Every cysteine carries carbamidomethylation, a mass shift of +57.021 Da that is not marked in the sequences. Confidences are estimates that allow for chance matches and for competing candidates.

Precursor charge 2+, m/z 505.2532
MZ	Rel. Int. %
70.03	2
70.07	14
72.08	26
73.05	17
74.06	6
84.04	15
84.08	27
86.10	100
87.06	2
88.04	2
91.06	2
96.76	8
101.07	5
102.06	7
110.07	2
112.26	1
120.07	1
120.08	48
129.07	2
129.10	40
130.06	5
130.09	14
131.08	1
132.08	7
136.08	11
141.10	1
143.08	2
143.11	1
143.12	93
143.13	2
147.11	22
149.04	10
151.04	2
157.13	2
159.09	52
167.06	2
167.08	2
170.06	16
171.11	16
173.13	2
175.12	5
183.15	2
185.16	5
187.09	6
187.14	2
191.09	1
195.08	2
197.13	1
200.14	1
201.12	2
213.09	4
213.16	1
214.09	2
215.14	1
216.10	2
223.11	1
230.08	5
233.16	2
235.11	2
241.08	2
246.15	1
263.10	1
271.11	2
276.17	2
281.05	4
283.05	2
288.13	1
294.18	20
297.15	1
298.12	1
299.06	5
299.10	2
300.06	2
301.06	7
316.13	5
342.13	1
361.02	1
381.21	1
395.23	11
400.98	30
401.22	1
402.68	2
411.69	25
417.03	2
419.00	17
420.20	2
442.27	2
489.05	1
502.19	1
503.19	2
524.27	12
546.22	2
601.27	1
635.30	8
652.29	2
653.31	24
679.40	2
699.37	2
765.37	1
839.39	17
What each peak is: 147.11 is y1, 294.18 is y2, 395.23 is y3, 524.27 is y4, 653.31 is y5, 839.39 is y6, 420.20 is y6++, 171.11 is b2, 129.10 is y1-H2O, 130.09 is y1-NH3, 276.17 is y2-H2O, 635.30 is y5-H2O, 411.69 is y6-NH3++, 143.12 is a2, 288.13 is int. WE-CO, 298.12 is int. WE-H2O, 316.13 is int. WE, 546.22 is int. WEET, 74.06 is Imm-T, 84.04 is Imm-E-H2O, 84.08 is Imm-K-NH3, 86.10 is Imm-L/I, 102.06 is Imm-E, 120.08 is Imm-F, 159.09 is Imm-W
Top hit: GLWEETFK
Confidence: near certain, 99%
Molecular formula: C48H68N10O14
Theoretical neutral mass: 1008.4916 Da
Precursor error: +0.2 ppm
Bonds covered: 6 of 7
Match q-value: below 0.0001
Protein: Neutral alpha-glucosidase AB (TRIADDRAFT_37096, B3RJS4)
Observed mass: 1008.492 Da

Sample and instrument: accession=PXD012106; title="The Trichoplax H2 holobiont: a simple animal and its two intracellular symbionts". Source species: Trichoplax sp. H2. Experimental condition: material: whole animals. The protein sample was treated with trypsin for digestion. Instrument used: Q Exactive. Fragmentation used: HCD.